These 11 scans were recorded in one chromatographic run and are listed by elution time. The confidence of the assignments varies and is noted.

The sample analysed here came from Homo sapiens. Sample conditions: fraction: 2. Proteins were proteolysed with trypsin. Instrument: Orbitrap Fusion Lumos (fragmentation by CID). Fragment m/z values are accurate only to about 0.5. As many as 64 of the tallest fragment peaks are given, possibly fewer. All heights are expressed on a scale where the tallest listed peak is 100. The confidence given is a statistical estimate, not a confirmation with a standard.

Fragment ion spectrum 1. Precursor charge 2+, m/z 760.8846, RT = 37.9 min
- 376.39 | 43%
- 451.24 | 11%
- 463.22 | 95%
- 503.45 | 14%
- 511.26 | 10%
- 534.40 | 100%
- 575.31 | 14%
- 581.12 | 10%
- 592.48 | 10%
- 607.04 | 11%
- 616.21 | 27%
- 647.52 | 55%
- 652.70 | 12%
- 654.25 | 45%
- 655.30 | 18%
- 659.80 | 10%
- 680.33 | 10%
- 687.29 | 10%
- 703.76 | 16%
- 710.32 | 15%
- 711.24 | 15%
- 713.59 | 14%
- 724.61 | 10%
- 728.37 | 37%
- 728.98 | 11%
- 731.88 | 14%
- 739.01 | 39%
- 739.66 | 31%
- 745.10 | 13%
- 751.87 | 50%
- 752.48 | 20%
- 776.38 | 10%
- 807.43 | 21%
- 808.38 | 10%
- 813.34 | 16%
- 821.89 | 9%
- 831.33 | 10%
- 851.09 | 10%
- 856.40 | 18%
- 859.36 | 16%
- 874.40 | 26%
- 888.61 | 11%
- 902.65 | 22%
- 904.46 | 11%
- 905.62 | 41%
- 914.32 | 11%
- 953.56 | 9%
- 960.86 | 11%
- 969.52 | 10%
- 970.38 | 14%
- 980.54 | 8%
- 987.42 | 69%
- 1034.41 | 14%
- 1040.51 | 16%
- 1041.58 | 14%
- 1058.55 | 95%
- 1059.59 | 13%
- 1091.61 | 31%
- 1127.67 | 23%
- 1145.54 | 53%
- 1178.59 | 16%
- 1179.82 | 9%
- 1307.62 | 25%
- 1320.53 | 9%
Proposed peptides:
1. NVESGEEELASK[+229.1629], 0.99
Mods: a TMT 6/10/11-plex tag on K12 | Bonds covered: 10 of 11 | Source protein: Serine/threonine-protein phosphatase PGAM5, mitochondrial (PGAM5, Q96HS1) | Measured neutral mass: 1519.755 Da
Peak identities: y3 = 534.40, y2 = 463.22, b10 = 1058.55, b9 = 987.42, y4 = 647.52, b11 = 1145.54, precursor-H2O(2+) = 751.87, y10(2+) = 654.25, y1 = 376.39, y6 = 905.62, y8 = 1091.61, b6 = 616.21, b8 = 874.40, y10 = 1307.62, b11-H2O = 1127.67, b8-H2O = 856.40, y9 = 1178.59, b10-H2O = 1040.51, y7 = 1034.41, b9-NH3 = 970.38, b10 isotope = 1059.59, b9-H2O = 969.52, y5 = 776.38

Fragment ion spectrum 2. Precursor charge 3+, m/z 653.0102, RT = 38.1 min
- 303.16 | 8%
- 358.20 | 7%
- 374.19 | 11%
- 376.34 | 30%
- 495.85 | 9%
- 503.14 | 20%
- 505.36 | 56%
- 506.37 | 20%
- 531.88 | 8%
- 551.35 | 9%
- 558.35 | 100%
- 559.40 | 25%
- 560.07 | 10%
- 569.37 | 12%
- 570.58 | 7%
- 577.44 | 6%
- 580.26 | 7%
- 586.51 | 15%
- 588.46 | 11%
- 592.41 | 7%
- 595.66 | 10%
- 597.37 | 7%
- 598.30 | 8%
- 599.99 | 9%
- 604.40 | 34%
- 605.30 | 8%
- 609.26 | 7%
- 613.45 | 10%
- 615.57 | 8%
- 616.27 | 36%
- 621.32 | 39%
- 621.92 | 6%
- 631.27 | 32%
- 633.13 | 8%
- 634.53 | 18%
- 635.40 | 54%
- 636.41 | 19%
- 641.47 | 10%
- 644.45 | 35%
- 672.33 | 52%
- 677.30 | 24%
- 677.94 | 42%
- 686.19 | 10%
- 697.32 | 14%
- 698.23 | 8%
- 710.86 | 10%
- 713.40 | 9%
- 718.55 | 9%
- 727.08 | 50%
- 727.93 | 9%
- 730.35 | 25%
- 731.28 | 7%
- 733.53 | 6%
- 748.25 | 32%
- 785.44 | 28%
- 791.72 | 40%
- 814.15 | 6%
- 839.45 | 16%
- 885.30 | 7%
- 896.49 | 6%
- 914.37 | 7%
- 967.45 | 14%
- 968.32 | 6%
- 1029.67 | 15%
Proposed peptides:
1. QLQQAQAAGAEQEVEK[+229.1629], 0.99
Mods: a TMT 6/10/11-plex tag on K16 | Bonds covered: 11 of 15 | Source protein: Flap endonuclease 1 (FEN1, P39748) | Measured neutral mass: 1956.009 Da
Peak identities: y2 = 505.36, b14(2+) = 727.08, b15(2+) = 791.72, y3 = 604.40, y10(2+) = 631.27, y1 = 376.34, y12(2+) = 730.35, b13(2+) = 677.30, y2 isotope = 506.37, b8 = 839.45, y9-H2O(2+) or y3-H2O = 586.51, b6 = 697.32, b10 = 967.45, b5 = 569.37, y9(2+) = 595.66, y8(2+) = 560.07, y6(2+) = 495.85, b6 isotope = 698.23, y3 isotope = 605.30, b10 isotope = 968.32, y10-H2O(2+) = 621.92, y4 = 733.53, b9 = 896.49

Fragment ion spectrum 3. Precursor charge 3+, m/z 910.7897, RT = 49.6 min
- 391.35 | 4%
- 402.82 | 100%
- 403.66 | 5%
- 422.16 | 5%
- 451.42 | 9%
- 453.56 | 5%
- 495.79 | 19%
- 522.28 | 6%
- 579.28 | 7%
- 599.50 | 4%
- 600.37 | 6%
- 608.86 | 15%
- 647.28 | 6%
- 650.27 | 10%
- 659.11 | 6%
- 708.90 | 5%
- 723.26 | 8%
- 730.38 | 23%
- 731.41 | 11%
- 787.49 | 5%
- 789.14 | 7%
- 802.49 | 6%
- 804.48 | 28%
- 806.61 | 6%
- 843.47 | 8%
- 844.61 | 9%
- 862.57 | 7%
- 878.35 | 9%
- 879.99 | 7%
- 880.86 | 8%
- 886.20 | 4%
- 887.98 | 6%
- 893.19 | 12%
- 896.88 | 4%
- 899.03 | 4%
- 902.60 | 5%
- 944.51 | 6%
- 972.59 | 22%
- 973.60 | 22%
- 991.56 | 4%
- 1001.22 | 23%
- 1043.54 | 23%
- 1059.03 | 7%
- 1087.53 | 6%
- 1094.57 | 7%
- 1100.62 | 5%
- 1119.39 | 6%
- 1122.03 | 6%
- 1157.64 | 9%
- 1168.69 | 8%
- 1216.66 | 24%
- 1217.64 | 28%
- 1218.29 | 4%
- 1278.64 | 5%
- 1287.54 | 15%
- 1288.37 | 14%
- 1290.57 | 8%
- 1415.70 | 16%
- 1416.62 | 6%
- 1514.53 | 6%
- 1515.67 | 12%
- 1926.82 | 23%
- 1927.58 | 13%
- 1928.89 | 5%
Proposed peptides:
1. [+229.1629]-GQEADLEAGGEEVPEAN[+0.9840]GSAGK[+229.1629]R, 0.98
Mods: a TMT 6/10/11-plex tag on the N-terminus, deamidation on N17 and a TMT 6/10/11-plex tag on K22 | Bonds covered: 12 of 22 | Source protein: Cell growth-regulating nucleolar protein (LYAR, Q9NX58) | Measured neutral mass: 2729.347 Da
Peak identities: y6(2+) = 402.82, y6 = 804.48, y10 = 1216.66, b5 = 730.38, b17 = 1926.82, y18(2+) = 1001.22, b8 = 1043.54, y8-NH3 = 973.60, b7 or y8-H2O = 972.59, y8(2+) = 495.79, b12 = 1415.70, y10(2+) = 608.86, b5 isotope = 731.41, b10 = 1157.64, y15(2+) = 844.61, b6 = 843.47, y16(2+) = 879.99, b12 isotope = 1416.62, b14(2+) = 806.61, b22(2+) = 1278.64, b9 = 1100.62, y7-NH3 = 902.60

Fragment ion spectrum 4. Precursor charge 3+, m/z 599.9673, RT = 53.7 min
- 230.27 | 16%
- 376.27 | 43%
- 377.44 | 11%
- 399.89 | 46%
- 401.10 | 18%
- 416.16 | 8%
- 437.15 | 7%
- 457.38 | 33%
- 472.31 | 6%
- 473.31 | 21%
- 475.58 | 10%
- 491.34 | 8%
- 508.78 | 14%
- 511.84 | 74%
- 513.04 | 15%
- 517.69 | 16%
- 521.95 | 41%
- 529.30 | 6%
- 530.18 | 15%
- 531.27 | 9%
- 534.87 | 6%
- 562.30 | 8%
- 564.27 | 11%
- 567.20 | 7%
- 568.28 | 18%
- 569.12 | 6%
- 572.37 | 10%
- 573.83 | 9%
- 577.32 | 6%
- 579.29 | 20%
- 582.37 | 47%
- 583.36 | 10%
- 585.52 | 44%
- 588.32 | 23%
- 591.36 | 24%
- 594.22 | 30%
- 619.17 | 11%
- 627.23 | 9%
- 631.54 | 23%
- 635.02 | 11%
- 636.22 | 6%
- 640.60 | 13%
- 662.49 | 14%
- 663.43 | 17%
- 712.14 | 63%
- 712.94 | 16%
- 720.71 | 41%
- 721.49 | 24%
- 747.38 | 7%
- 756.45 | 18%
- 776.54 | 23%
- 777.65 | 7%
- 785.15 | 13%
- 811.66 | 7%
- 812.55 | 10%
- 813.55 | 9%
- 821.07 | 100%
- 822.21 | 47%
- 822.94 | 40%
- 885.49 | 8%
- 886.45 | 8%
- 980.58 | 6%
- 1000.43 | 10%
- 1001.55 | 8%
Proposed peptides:
1. [+229.1629]-EGNPEEDLTADK[+229.1629] with a sodium ion in place of a proton (+21.982 Da) (unlocalised), 0.90
Source protein: Macrophage-capping protein (CAPG, P40121) | Measured neutral mass: 1796.880 Da
Peak identities: b7(2+) = 511.84, b11(2+) = 712.14, y1 = 376.27, y7(2+) = 521.95, y11(2+) = 720.71, y6(2+) = 457.38, precursor-H2O(3+) = 594.22, y5 = 776.54, y2-H2O = 473.31, b5 = 756.45, b8(2+) = 568.28, y4 = 663.43, b3 = 530.18, y9(2+) = 635.02, y1 isotope = 377.44, b9(2+) = 619.17, b4 = 627.23, b6 = 885.49, y3 = 562.30, y2 = 491.34, b2 = 416.16, y5 isotope = 777.65, y8-H2O(2+) = 577.32

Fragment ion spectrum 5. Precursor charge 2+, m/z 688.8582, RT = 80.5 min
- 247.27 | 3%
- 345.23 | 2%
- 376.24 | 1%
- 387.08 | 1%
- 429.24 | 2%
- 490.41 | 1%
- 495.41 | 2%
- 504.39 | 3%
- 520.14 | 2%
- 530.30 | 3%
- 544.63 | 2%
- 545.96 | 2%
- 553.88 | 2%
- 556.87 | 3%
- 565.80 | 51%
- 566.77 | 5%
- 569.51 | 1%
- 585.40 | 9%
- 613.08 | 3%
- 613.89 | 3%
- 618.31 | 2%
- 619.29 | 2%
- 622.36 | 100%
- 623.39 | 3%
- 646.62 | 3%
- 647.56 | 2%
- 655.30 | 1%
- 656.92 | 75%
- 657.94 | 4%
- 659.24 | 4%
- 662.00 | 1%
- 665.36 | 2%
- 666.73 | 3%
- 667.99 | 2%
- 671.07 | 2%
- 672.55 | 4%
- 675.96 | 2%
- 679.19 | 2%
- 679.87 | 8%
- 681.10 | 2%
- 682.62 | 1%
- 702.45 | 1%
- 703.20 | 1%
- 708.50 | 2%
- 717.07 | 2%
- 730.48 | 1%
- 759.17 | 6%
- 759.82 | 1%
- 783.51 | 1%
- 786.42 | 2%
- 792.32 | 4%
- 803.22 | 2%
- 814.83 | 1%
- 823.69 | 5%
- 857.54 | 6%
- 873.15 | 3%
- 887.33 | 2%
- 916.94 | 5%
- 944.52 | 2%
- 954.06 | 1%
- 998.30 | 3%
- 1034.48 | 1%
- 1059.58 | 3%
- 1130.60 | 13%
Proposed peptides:
1. [+229.1629]-ELISNASDALD, 0.90
Mods: a TMT 6/10/11-plex tag on the N-terminus | Bonds covered: 6 of 10 | Measured neutral mass: 1375.702 Da
Peak identities: b9 = 1130.60, b3 = 585.40, precursor-H2O(2+) = 679.87, b6 = 857.54, y8 = 792.32, b4 = 672.55, b8 = 1059.58, y2 = 247.27, b7 = 944.52

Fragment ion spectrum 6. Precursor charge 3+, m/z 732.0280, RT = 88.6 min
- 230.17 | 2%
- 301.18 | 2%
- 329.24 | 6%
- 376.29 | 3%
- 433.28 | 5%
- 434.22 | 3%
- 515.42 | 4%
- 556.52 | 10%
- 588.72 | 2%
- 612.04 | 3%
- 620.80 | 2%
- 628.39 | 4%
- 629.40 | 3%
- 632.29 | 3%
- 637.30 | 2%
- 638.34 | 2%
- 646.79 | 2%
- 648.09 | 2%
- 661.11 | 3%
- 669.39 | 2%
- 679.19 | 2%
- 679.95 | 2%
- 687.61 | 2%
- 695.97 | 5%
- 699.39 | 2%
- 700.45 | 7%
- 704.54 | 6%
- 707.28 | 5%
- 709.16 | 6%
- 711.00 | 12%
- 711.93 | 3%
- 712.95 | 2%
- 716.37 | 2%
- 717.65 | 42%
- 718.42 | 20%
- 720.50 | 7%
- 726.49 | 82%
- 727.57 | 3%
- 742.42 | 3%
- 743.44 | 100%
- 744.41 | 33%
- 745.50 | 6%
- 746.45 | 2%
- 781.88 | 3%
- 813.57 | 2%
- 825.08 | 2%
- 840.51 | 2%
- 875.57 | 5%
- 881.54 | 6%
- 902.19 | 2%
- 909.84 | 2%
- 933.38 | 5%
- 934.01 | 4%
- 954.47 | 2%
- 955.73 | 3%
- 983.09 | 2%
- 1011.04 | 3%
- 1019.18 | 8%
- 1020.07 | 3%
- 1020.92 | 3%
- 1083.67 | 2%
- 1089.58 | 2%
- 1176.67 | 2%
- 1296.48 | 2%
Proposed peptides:
1. [+229.1629]-VWLDPNETNEIANANSR plus a sodium ion in place of a proton (+21.982 Da), site not determined, 0.90
Source protein: Large ribosomal subunit protein eL19 (RPL19, P84098) | Measured neutral mass: 2193.062 Da
Peak identities: b4 = 743.44, y13(2+) = 726.49, b4 isotope = 744.41, y10(2+) = 556.52, b1 = 329.24, y16(2+) = 933.38, b2 = 515.42, b3 = 628.39, b11(2+) = 781.88, y6 = 632.29, y3 = 376.29, b7 = 1083.67, b10-H2O(2+) = 716.37, b5 = 840.51

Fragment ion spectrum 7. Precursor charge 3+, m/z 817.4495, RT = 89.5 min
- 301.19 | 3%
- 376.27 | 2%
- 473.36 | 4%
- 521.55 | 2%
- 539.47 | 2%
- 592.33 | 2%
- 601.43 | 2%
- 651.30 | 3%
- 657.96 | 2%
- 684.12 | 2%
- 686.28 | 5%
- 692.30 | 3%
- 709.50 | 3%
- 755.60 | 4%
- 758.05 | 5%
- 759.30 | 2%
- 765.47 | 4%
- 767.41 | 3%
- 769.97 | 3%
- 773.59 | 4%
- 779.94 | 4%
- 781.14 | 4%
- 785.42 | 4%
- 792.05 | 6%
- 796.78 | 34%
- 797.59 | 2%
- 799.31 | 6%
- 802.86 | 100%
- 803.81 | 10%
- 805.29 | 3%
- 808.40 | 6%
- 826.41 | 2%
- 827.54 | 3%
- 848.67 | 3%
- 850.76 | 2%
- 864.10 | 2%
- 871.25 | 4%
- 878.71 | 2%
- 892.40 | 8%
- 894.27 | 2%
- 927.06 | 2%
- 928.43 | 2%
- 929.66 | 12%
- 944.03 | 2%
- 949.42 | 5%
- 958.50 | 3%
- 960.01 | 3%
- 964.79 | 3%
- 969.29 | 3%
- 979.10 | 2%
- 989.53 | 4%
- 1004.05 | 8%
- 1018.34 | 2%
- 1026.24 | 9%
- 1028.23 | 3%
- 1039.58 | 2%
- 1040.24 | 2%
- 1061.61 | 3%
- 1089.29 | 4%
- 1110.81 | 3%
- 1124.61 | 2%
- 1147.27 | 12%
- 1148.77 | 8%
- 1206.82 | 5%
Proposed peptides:
1. [+229.1629]-VAPEEHPVLLTEAPLNPK[+229.1629] with a calcium ion in place of two protons (+37.947 Da); the site is not settled, 0.40
Measured neutral mass: 2449.327 Da
Peak identities: y16(2+) = 1026.24, b6 = 892.40, b12(2+) = 792.05, y2 = 473.36, y12(2+) = 779.94, y17(2+) = 1061.61, b13(2+) = 827.54, y13(2+) = 848.67, b9(2+) = 601.43, y1 = 376.27, b10(2+) = 657.96

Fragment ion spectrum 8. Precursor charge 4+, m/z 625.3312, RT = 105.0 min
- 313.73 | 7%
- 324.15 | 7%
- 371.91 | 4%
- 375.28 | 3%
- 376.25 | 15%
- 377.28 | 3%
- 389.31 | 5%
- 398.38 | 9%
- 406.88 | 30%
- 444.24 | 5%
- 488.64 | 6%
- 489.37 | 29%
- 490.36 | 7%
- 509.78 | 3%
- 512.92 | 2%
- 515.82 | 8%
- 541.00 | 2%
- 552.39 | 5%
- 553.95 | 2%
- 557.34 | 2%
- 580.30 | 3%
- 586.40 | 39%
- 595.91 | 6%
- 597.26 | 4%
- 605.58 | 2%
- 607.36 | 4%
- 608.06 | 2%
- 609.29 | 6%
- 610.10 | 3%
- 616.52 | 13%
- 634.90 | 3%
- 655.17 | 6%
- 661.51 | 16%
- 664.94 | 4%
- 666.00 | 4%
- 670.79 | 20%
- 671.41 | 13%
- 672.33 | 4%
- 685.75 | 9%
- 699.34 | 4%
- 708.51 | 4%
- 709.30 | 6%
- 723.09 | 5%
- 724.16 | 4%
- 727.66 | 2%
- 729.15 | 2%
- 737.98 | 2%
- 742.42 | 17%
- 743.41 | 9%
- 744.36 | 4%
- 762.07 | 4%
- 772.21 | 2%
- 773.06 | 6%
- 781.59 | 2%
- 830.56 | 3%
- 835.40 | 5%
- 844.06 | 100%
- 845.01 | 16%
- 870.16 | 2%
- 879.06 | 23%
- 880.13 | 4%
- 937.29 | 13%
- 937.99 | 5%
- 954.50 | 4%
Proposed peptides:
1. [+229.1629]-VDINAPDVDVQGPDWHLK[+229.1629] with a sodium ion in place of a proton (+21.982 Da); the site is not settled, 0.90
Source protein: Neuroblast differentiation-associated protein AHNAK (AHNAK, Q09666) | Measured neutral mass: 2497.296 Da
Peak identities: b14(2+) = 844.06, y13(3+) = 586.40, y4(2+) = 406.88, y2 = 489.37, y13(2+) = 879.06, b5 = 742.42, y1 = 376.25, b15(2+) = 937.29, b4 = 671.41, b5 isotope = 743.41, y16(3+) = 685.75, y11(3+) = 515.82, y2 isotope = 490.36, b2 = 444.24, b4 isotope = 672.33, b7 = 954.50, y1 isotope = 377.28, b3 = 557.34

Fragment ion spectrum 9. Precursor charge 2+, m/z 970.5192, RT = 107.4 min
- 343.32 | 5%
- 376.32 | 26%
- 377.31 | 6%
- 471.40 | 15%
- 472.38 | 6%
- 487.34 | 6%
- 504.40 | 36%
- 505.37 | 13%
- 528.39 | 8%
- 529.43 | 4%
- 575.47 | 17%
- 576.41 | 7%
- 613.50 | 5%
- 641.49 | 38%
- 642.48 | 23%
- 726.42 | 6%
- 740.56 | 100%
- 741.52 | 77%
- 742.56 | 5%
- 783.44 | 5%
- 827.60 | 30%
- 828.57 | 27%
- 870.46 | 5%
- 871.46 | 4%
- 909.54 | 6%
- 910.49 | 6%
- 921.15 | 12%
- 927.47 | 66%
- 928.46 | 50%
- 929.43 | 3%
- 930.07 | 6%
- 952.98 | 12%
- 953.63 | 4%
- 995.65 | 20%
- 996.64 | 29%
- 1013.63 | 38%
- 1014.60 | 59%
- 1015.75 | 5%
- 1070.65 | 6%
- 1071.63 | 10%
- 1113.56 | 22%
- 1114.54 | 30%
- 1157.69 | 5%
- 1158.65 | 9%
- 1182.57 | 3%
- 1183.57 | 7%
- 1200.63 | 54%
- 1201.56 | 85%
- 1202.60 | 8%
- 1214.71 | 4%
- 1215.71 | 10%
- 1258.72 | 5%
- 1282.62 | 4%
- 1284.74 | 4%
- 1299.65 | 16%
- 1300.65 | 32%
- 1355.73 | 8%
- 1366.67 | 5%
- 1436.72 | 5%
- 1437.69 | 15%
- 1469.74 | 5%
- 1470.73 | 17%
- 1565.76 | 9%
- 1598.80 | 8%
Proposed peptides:
1. [+229.1629]-LQGIVSWGSGC[+47.9847]AQK[+229.1629], 0.90
Mods: a TMT 6/10/11-plex tag on the N-terminus, trioxidation on C11 and a TMT 6/10/11-plex tag on K14 | Bonds covered: 13 of 13 | Source protein: Serine protease 1 (PRSS1, P00760) | Measured neutral mass: 1939.024 Da
Peak identities: b5 = 740.56, y7 = 927.47, y9 = 1200.63, y7 isotope = 928.46, b4 = 641.49, b7 = 1013.63, y2 = 504.40, b6 = 827.60, b7-NH3 = 996.64, y1 = 376.32, y8 = 1113.56, b7-H2O = 995.65, y3 = 575.47, y10 = 1299.65, b2 = 471.40, y2 isotope = 505.37, b3 = 528.39, y3 isotope = 576.41, y9-NH3 = 1183.57, b8 = 1070.65, y1 isotope = 377.31, y7-H2O = 909.54, y4 = 726.42, y2-NH3 = 487.34, b2 isotope = 472.38, a4 = 613.50, y6 = 870.46, y12 = 1469.74, b1 = 343.32, b12 = 1436.72, y5 = 783.44, b9 = 1157.69, b10 = 1214.71, y10-NH3 = 1282.62, b3 isotope = 529.43, y9-H2O = 1182.57

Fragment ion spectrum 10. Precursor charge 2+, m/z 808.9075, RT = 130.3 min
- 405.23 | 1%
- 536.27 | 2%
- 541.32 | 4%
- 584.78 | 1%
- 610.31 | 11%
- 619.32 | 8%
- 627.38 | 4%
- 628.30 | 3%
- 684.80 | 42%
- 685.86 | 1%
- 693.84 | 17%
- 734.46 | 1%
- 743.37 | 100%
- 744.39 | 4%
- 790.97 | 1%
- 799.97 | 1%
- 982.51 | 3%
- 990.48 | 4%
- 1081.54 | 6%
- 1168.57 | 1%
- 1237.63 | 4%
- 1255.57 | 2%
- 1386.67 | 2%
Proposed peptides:
1. [+229.1629]-SFYPEEVSSMVL, 0.90
Mods: a TMT 6/10/11-plex tag on the N-terminus | Bonds covered: 6 of 11 | Source protein: Heat shock cognate 71 kDa protein (HSPA8, P11142) | Measured neutral mass: 1615.800 Da
Peak identities: b10(2+) = 693.84, b3-NH3 = 610.31, b7 = 1081.54, y9 = 990.48, b3 = 627.38, b9-H2O = 1237.63, b6 = 982.51, b10 = 1386.67, b9 = 1255.57, y5 = 536.27, b8 = 1168.57

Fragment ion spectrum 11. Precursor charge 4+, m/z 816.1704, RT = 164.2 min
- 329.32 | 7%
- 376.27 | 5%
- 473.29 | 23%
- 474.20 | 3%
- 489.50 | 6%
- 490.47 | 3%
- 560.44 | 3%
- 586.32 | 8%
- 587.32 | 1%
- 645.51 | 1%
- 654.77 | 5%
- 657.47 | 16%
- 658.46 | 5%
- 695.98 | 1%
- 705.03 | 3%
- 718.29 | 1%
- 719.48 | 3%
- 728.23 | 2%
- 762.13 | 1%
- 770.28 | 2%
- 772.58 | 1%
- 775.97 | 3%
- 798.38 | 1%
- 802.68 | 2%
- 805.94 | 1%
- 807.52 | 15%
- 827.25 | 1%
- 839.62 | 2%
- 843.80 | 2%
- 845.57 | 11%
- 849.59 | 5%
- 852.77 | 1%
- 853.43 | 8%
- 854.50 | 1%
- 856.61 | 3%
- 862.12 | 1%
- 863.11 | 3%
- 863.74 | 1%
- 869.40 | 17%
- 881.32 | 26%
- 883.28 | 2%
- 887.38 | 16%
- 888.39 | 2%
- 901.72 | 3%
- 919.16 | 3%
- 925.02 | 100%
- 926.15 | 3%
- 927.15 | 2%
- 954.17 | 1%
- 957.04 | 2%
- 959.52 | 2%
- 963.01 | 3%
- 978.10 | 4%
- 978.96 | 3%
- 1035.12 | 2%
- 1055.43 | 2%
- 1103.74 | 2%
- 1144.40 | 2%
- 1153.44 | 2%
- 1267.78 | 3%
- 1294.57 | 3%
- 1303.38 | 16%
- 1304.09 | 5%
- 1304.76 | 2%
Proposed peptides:
1. [+229.1629]-IVEFLQSFDEITAMTGDGVNDAPALK[+229.1629] and a sodium ion in place of a proton (+21.982 Da), position not fixed by the fragments, 0.40
Measured neutral mass: 3260.652 Da
Peak identities: y4 = 657.47, b22(2+) = 1303.38, b13-H2O(2+) or b13-NH3(2+) = 853.43, y4(2+) = 329.32, y2 = 489.50, y4 isotope = 658.46, y1 = 376.27, y12(2+) = 705.03, y15(2+) = 856.61, y3 = 560.44, b21(2+) = 1267.78, b18(2+) = 1103.74, b6 = 959.52